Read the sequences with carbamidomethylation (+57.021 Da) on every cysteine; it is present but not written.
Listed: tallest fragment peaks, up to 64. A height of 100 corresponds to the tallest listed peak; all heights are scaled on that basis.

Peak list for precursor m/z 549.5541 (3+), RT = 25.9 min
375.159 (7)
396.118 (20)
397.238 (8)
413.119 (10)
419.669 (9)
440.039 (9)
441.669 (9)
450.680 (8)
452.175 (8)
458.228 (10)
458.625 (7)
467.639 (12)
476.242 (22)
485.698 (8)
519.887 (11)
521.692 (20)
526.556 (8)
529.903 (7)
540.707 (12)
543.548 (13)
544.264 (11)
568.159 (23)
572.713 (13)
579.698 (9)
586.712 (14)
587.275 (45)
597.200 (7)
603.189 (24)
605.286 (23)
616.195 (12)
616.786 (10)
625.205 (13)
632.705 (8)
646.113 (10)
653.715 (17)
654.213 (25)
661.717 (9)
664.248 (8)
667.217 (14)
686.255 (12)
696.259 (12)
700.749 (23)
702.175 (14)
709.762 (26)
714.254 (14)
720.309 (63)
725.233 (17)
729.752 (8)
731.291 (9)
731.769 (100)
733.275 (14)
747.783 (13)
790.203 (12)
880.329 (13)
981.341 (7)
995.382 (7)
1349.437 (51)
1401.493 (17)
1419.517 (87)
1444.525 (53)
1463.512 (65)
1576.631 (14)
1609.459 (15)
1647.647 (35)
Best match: AILTLSDCDEETAR, carrying an iron(III) ion in place of three protons (+52.911 Da) at an undetermined site - 90%
Observed mass: 1645.640 Da
Peak identities: y4-H2O 458.228, y4 476.242, precursor-H2O+++ 543.548, y9++ 568.159, y5-H2O 587.275, y5 605.286, y6 720.309, y12++ 731.769, y7 880.329, y11 1349.437, b12 1401.493, y12-H2O 1444.525

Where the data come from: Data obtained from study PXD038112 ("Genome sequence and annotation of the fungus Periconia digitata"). Sample source (organism): Periconia digitata. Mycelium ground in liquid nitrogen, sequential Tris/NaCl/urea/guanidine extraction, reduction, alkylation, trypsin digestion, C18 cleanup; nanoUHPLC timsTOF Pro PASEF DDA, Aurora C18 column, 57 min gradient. Sample conditions: strain: Y3 (CNCM I-4278); material: mycelium. Proteins were cut into peptides with trypsin. The instrument used was timsTOF Pro.